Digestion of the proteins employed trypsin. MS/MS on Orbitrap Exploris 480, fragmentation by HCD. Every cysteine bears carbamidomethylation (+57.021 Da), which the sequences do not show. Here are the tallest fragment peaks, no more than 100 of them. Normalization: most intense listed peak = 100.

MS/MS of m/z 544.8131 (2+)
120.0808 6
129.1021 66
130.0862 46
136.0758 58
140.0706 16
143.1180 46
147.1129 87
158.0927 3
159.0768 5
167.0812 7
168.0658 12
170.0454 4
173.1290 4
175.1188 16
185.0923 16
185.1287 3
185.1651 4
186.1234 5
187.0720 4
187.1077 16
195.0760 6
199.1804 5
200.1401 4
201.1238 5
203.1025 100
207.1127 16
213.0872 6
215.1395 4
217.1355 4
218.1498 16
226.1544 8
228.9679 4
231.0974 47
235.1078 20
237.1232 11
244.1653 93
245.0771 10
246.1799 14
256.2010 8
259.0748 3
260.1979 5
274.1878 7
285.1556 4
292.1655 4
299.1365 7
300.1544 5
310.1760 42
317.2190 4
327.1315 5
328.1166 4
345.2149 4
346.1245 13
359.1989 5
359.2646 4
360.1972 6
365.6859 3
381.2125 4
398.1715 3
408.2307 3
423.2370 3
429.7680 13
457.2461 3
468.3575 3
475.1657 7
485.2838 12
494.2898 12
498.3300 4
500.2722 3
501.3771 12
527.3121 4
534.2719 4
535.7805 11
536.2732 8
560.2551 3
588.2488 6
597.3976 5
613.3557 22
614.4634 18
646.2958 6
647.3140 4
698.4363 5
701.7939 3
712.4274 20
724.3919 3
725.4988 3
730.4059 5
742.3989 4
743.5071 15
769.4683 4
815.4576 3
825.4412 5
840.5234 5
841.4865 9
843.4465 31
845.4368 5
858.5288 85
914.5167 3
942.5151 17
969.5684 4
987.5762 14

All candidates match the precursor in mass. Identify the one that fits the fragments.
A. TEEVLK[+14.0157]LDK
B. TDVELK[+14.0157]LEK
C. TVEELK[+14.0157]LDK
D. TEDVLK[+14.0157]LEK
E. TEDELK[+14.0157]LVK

Candidate E, TEDELK[+14.0157]LVK.

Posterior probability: 90%
Peak assignments:
y1-H2O	129.1021
y1-NH3	130.0862
y1	147.1129
a2	203.1025
b2-H2O	213.0872
b2	231.0974
int ED	245.0771
y2	246.1799
int LK[+14.0157]	256.2010
b3-H2O	328.1166
b3	346.1245
y3	359.2646
b6++	365.6859
y7++	429.7680
int LK[+14.0157]LV	468.3575
b4	475.1657
y8-H2O++	485.2838
y8++	494.2898
int ELK[+14.0157]L	498.3300
int DELK[+14.0157]	500.2722
y4	501.3771
a5	560.2551
b5	588.2488
y5	614.4634
y6-H2O	725.4988
y6	743.5071
b7-H2O	825.4412
y7-H2O	840.5234
b7	843.4465
y7	858.5288
a8	914.5167
b8	942.5151
y8-H2O	969.5684
y8	987.5762